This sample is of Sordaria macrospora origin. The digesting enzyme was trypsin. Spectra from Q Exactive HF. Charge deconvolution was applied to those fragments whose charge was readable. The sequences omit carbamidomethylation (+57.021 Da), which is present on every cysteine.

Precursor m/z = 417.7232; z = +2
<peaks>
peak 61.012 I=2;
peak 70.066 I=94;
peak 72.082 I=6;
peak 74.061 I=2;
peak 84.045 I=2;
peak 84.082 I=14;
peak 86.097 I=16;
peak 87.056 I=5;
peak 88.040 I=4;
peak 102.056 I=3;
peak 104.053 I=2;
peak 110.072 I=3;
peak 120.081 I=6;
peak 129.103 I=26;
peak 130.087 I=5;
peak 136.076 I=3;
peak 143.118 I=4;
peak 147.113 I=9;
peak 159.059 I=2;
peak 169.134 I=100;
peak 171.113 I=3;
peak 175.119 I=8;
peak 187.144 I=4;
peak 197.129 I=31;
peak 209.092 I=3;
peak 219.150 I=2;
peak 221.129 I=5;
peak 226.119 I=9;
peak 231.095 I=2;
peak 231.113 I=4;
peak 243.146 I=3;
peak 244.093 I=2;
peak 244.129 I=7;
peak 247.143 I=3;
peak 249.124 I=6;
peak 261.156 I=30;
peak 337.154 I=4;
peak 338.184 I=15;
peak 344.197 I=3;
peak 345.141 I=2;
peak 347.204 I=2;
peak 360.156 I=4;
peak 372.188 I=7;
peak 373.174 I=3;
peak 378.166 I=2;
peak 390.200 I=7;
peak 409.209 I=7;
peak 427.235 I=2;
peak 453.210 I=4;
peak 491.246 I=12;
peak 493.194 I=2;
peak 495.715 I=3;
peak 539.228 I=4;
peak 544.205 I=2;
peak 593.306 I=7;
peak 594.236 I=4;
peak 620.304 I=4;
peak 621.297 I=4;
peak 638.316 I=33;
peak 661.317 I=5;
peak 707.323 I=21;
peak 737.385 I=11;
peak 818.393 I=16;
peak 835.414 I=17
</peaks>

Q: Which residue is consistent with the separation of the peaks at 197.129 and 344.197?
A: Difference 147.068, in line with phenylalanine (F) (residue mass 147.068).

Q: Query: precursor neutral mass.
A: 833.432 Da. Working: subtract the proton mass 1.00728 from the m/z, then multiply by 2.

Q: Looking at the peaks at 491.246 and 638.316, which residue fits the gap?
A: The spacing comes out at 147.070. That corresponds to phenylalanine (F), residue mass 147.068.

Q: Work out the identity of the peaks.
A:
147.113: y1+ +K
261.156: y2+ +N
390.200: y3+ +E
491.246: y4+ +T
638.316: y5+ +F
737.385: y6+ +V
197.129: b2+ +PV
344.197: b3+ +F
129.103: y1-H2O+
130.087: y1-NH3+
243.146: y2-H2O+
244.129: y2-NH3+
372.188: y3-H2O+
373.174: y3-NH3+
620.304: y5-H2O+
427.235: b4-H2O+
169.134: a2+
409.209: precursor-NH3++
219.150: internal VF-CO
221.129: internal FT-CO
231.113: internal FT-H2O
244.093: internal EN
247.143: internal VF
249.124: internal FT
345.141: internal TEN
360.156: internal FTE-H2O
378.166: internal FTE
70.066: Imm-P
72.082: Imm-V
74.061: Imm-T
84.045: Imm-E-H2O
84.082: Imm-K-NH3
87.056: Imm-N
102.056: Imm-E
120.081: Imm-F

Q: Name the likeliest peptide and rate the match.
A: PVFTENK
Estimated confidence: 0.99
Not ruled out: none

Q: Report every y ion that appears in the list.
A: y1, y2, y3, y4, y5 and y6.